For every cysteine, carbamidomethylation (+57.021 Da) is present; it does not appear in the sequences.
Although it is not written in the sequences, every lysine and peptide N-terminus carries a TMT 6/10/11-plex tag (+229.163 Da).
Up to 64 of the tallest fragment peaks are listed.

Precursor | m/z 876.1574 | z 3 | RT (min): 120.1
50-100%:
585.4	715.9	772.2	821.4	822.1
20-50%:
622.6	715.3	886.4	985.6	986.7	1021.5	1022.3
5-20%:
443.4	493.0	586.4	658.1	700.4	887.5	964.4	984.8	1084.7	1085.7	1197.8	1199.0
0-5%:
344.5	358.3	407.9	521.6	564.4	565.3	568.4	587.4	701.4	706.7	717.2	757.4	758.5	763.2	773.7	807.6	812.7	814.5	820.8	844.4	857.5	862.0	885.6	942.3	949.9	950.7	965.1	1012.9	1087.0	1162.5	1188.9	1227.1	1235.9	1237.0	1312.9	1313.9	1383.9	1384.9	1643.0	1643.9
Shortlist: {"KGAVAVGSDADLVVWDPALER": "near certain"}
PTMs: only the fixed ones; Chemical formula: C112[13C]8H194N28[15N]2O35; Precursor mass error: -1.1 ppm; Explained intensity: 81%; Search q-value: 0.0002
Peak annotations:
y5	585.4
y6	700.4
y7	886.4
y8	985.6
y9	1084.7
y10	1197.8
y11	1312.9
y12	1383.9
y15	1643.0
y15++	822.1
b3++	358.3
b4	814.5
b4++	407.9
b5	885.6
b5++	443.4
b6	984.8
b6++	493.0
b7++	521.6
b9++	622.6
b10++	658.1
b12++	772.2
b13++	821.4
b15++	964.4
b16++	1021.5
b19++	1162.5
y5-NH3	568.4
b11-H2O++	706.7
b12-H2O++	763.2
b11++ or b3	715.3
y5 iso1	586.4
y6 iso1	701.4
y7 iso1	887.5
y8 iso1	986.7
y9 iso1	1085.7
y10 iso1	1199.0
y11 iso1	1313.9
y12 iso1	1384.9
y15 iso1	1643.9

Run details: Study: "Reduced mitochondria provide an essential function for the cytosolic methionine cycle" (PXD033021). Organism: Paratrimastix pyriformis. Sample conditions: material: cells; tmt channels: differential centrifugation subcellular fractions (LOPIT). Digestion was done with trypsin. Setup: Orbitrap Fusion, CID. Fragment tolerance: 0.5 m/z.